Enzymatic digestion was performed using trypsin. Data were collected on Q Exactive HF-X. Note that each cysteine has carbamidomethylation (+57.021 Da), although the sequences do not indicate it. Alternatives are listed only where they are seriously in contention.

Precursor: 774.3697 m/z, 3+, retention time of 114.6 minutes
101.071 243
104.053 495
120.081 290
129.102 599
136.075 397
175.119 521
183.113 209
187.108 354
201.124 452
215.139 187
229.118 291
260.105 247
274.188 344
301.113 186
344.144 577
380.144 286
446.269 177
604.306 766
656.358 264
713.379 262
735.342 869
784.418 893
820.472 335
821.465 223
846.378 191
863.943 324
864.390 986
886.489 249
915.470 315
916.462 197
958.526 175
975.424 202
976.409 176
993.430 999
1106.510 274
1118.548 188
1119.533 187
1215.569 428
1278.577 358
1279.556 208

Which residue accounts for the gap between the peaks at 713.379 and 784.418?
Measured gap 71.039 versus residue mass 71.037: a match to alanine (A).

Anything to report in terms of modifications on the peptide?
No reportable modification.

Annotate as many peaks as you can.
175.119 [y1 +R], 274.188 [y2 +V], 604.306 [y5 +SNE], 735.342 [y6 +M], 864.390 [y7 +E], 993.430 [y8 +E], 1106.510 [y9 +L], 1278.577 [y11 +GD], 656.358 [b6], 713.379 [b7 +G], 784.418 [b8 +A], 915.470 [b9 +M], 1215.569 [b12 +QGD], 846.378 [y7-H2O], 975.424 [y8-H2O], 976.409 [y8-NH3], 201.124 [internal DI-CO], 229.118 [internal DI], 260.105 [internal MQ], 301.113 [internal QGD], 101.071 [immonium Q], 104.053 [immonium M]

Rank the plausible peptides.
KLEGDIGAMQGDLEEMSNEVR
Confidence: probable
Runners-up: none found